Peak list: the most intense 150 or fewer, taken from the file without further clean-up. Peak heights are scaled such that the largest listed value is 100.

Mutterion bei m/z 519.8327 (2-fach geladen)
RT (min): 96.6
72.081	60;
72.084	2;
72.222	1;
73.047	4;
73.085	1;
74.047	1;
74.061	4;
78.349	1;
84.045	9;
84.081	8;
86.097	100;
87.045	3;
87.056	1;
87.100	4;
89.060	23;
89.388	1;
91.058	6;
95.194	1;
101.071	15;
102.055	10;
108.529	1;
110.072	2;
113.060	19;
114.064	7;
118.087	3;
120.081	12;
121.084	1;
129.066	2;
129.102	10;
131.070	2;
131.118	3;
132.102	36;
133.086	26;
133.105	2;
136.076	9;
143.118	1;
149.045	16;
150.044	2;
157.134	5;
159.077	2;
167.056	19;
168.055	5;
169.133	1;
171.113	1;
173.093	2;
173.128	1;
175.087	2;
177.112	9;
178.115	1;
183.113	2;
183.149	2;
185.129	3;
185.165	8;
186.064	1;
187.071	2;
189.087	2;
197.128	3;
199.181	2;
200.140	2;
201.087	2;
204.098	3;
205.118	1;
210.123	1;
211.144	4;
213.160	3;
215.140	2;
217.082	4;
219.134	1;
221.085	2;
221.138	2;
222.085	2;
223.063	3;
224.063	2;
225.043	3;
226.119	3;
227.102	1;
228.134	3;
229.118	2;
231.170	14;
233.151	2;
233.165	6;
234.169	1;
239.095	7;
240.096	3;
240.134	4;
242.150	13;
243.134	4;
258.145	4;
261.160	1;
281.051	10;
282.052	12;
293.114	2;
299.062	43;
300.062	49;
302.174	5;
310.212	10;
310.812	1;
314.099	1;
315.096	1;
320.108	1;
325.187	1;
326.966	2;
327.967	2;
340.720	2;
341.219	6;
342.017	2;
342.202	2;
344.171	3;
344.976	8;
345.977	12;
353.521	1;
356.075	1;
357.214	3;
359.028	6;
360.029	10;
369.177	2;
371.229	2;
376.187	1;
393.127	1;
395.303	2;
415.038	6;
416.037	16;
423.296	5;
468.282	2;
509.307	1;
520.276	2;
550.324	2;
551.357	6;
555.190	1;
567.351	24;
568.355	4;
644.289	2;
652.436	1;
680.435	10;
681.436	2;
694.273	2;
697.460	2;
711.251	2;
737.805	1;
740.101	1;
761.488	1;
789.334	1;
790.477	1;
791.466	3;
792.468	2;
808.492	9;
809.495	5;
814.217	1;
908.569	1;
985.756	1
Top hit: KEPLVIQVL
P(correct): 0.99
PTMs: none
Molecular formula: C49H87N11O13
Theoretical neutral mass: 1037.6485 Da
Mass error: +2.3 ppm
Explained intensity: 40%
Backbone bonds with an ion: 6 of 8
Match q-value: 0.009
Source protein: PDZ domain-containing protein 4 (PDZD4, Q76G19)
Taxon: Homo sapiens
Neutral mass: 1037.651 Da
Residues whose order the peaks leave open: K1-E2, P3-L4
Peak annotations: Imm-L/I at 86.10, Imm-V at 72.08, y1 at 132.10, b5 at 567.35, Imm-Q at 101.07, y2 at 231.17, b6 at 680.44, int(PLV) at 310.21, Imm-E at 102.06, Imm-E-H2O at 84.05, b7 at 808.49, Imm-K-NH3 at 84.08, y3-H2O at 341.22, int(PLVIQ) at 551.36, int(PLVI) at 423.30, b7 isotope at 809.50, Imm-L/I isotope at 87.10, b2 at 258.15, b2-H2O at 240.13, b5 isotope at 568.36, b7-NH3 at 791.47, y2-H2O at 213.16, b4 at 468.28, b6 isotope at 681.44, b6++ at 340.72, y3-NH3 at 342.20, b5-NH3 at 550.32, y1 isotope at 133.11, b7-NH3 isotope at 792.47, b7-H2O at 790.48, a6 at 652.44

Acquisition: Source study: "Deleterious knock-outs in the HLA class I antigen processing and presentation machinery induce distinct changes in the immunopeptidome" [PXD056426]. Taxonomy: Homo sapiens. Conditions of this sample: strain: HAP1; material: cultured cells; extract: HLA class I immunopeptides (W6/32 immunoprecipitation). No protease was used to prepare these peptides. Fragment spectra were generated by HCD and measured on Q Exactive HF.